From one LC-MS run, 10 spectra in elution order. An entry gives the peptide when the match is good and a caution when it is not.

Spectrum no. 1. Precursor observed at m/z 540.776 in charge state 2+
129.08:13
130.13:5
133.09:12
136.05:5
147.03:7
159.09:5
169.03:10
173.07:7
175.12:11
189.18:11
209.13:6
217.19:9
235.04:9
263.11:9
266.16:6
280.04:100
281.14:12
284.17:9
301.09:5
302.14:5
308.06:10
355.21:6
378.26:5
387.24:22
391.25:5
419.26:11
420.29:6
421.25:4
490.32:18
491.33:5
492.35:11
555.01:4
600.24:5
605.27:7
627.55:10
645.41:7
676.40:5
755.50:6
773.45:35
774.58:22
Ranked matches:
- C(cam)FPAIHAHK, 0.99
Chemical formula: C49H73N15O11S; Intensity explained: 59%
Assignments:
129.08	y1-H2O
133.09	a1
147.03	y1
266.16	y2-H2O
280.04	a2
284.17	y2
308.06	b2
355.21	y3
387.24	y7++ or b3-H2O
492.35	y4
605.27	y5
676.40	y6
755.50	y7-H2O
773.45	y7
774.58	y7 isotope

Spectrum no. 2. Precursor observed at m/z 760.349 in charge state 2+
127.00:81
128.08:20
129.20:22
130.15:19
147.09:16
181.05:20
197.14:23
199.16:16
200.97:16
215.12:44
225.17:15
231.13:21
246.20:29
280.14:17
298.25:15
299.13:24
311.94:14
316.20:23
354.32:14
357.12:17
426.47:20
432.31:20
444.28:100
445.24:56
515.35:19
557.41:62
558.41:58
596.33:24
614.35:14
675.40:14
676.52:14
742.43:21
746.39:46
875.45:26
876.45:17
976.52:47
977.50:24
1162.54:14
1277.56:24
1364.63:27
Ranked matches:
- ELDDATEANEGLSR, 0.98
Chemical formula: C60H98N18O28; Intensity explained: 28%
Assignments:
215.12	a2
225.17	b2-H2O
432.31	y4
515.35	y10-H2O++
675.40	y6
746.39	y7
875.45	y8
876.45	y8 isotope
976.52	y9
977.50	y9 isotope
1162.54	y11
1277.56	y12

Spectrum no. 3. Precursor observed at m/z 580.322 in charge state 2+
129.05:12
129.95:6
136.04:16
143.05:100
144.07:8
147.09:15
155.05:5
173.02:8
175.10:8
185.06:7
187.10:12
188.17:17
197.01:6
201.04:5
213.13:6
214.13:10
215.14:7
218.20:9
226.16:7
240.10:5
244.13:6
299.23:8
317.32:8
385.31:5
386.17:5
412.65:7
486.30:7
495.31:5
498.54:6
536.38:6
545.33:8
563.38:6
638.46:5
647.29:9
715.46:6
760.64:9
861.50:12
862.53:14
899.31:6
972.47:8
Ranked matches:
- AVQLTTNDAVK, 0.95
Chemical formula: C49H86N14O18; Intensity explained: 40%
Assignments:
129.05	y1-H2O
143.05	a2
147.09	y1
317.32	y3
647.29	y6
861.50	y8
972.47	y9-NH3

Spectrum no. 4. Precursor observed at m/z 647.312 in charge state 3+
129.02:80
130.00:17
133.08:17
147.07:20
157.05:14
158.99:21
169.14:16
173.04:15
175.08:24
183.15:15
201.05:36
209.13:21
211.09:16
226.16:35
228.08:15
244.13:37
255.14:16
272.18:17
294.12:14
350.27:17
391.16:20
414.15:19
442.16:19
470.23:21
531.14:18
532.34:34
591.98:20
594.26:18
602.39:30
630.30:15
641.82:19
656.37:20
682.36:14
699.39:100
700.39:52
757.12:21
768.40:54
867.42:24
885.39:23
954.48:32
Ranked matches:
- DC(cam)GHWTQIDKPAELNR, 0.98
Chemical formula: C82H126N26O27S; Intensity explained: 40%
Assignments:
157.05	y1-H2O
158.99	imm. W
175.08	y1
272.18	y2-NH3
350.27	y6++
442.16	a4
470.23	b4
602.39	y5
656.37	b5
682.36	y6-NH3
699.39	y6
700.39	y6 isotope
757.12	b6
867.42	b7-H2O
885.39	b7

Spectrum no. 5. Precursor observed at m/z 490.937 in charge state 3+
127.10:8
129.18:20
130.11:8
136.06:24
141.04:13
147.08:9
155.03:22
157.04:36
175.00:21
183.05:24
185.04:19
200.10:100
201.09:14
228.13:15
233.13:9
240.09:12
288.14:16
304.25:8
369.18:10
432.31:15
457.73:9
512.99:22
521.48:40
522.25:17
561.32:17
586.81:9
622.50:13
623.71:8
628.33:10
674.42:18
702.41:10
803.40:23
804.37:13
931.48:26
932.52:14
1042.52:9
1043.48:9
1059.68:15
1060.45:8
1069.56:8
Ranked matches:
- NIAIQQELEKER, 0.99
Chemical formula: C62H107N19O22; Intensity explained: 56%
Assignments:
157.04	y1-H2O
175.00	y1
200.10	a2
228.13	b2
304.25	y2
432.31	y3
521.48	y8-H2O++
561.32	y4
586.81	y9++
622.50	y10++
674.42	y5
803.40	y6
804.37	y6 isotope
931.48	y7
932.52	y7 isotope
1042.52	y8-NH3
1059.68	y8

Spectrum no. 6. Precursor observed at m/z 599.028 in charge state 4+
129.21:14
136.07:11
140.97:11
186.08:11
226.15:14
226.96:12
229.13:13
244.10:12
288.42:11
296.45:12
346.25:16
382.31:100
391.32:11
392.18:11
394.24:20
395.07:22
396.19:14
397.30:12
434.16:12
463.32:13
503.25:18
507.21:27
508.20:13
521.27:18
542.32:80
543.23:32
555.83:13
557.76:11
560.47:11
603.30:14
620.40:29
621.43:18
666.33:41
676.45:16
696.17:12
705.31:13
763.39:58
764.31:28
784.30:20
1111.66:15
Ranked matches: none found

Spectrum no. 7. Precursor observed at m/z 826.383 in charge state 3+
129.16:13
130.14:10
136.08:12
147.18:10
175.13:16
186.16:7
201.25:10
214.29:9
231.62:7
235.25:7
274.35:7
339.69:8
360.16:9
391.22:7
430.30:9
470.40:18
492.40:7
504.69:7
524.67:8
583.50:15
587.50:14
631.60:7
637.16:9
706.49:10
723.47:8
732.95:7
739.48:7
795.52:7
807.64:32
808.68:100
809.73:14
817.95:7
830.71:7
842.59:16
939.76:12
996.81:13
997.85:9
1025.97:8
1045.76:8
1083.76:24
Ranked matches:
- NVM(ox)SAFGLTDDQVSGPPSAPAEDR, 0.90
Chemical formula: C103H161N29O40S; Intensity explained: 50%
Assignments:
175.13	y1
214.29	b2
430.30	b4-H2O
470.40	y9++
587.50	y5
706.49	b7-NH3
723.47	b7
808.68	a8
842.59	y8
939.76	y9
996.81	y10
997.85	y10 isotope
1083.76	y11

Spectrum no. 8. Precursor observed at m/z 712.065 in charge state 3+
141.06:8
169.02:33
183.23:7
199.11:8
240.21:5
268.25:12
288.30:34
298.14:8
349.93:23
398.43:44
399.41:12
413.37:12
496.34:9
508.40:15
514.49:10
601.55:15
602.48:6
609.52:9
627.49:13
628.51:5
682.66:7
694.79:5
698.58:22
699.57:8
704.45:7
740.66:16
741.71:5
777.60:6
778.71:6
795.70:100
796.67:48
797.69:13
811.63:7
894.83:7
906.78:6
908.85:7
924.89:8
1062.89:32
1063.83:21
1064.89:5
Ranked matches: none found

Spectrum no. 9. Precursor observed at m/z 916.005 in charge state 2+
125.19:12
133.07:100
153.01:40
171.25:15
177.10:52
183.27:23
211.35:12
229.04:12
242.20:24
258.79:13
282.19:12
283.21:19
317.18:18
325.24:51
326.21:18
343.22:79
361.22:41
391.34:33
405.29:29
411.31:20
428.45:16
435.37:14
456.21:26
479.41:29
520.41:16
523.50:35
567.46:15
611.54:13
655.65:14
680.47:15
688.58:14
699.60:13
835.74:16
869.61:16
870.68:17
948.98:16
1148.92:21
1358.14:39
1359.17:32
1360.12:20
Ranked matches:
- DGSTIPIAQIFQATIQK, 0.90
Chemical formula: C82H135N21O26; Intensity explained: 26%
Assignments:
242.20	b3-H2O
343.22	b4-H2O
361.22	b4
688.58	y6
835.74	y7
948.98	y8
1358.14	y12
1359.17	y12 isotope

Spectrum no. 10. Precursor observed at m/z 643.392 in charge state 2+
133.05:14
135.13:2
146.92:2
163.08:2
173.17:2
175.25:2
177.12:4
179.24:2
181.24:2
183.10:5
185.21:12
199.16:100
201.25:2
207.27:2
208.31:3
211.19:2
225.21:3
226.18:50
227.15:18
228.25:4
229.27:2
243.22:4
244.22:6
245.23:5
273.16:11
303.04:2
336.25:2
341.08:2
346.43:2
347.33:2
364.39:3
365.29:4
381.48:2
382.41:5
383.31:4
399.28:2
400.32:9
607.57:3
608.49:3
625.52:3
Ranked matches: none found

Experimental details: Material from Sus scrofa domesticus was analysed. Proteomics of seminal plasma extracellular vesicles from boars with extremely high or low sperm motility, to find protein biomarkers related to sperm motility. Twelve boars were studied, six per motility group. The sample: strain: Yorkshire; material: seminal plasma extracellular vesicles; extract: ultracentrifugation-isolated vesicles, urea lysis, FASP trypsin digest. The proteins underwent trypsin digestion. For these measurements the instrument was Orbitrap Fusion and fragmentation was done by HCD. Fragment m/z values are accurate only to about 0.5.